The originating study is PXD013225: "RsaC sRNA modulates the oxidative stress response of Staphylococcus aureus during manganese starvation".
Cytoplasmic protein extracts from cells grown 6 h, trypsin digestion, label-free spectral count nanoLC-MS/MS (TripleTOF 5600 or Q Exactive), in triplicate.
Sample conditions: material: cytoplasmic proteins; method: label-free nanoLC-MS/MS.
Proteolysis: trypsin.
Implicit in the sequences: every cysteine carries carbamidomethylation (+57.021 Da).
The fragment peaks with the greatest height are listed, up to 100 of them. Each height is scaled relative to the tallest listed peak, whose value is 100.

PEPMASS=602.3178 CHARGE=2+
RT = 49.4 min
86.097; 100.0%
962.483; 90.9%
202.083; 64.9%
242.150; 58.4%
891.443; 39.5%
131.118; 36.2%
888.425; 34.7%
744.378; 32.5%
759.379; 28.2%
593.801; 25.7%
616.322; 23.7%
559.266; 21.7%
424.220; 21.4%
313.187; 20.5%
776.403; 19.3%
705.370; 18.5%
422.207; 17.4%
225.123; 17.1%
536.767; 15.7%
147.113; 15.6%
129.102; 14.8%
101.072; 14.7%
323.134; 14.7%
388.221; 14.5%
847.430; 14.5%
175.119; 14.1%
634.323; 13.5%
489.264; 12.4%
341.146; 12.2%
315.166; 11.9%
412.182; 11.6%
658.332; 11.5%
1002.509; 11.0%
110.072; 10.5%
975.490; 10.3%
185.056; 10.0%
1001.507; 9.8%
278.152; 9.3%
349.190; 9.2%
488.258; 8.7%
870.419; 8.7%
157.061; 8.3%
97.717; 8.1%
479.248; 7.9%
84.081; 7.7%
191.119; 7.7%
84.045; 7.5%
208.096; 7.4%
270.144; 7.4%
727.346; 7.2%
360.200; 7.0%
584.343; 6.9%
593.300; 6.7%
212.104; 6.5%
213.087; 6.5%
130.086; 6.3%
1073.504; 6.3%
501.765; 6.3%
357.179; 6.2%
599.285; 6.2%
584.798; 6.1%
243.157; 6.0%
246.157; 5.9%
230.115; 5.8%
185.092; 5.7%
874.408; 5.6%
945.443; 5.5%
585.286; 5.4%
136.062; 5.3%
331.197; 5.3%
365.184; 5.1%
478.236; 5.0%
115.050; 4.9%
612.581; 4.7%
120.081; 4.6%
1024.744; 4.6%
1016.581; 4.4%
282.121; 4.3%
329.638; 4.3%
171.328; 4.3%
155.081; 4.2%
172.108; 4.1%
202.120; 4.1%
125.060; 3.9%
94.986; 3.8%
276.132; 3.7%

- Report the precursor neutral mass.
  From (m/z − 1.00728) × 2 we get 1202.621 Da.

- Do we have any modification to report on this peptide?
  No, nothing to report.

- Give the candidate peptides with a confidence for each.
  LQAFQQQNAR [0.99]

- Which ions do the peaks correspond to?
  175.119 y1+ +R; 246.157 y2+ +A; 360.200 y3+ +N; 488.258 y4+ +Q; 616.322 y5+ +Q; 744.378 y6+ +Q; 891.443 y7+ +F; 962.483 y8+ +A; 242.150 b2+ +LQ; 313.187 b3+ +A; 599.285 y5-NH3+; 727.346 y6-NH3+; 874.408 y7-NH3+; 1073.504 y9-NH3+; 225.123 b2-NH3+; 593.801 parent-NH3++; 84.045 Imm-Q-NH3; 86.097 Imm-L/I; 101.072 Imm-Q; 120.081 Imm-F
Apparently also in the isolation window: SNIETVHGSMK (2+), giving 147.113 y1+; 202.083 b2+; 278.152 y2+; 315.166 b3+; 365.184 y3+; 422.207 y4+; 559.266 y5+; 658.332 y6+; 759.379 y7+; 888.425 y8+; 1001.507 y9+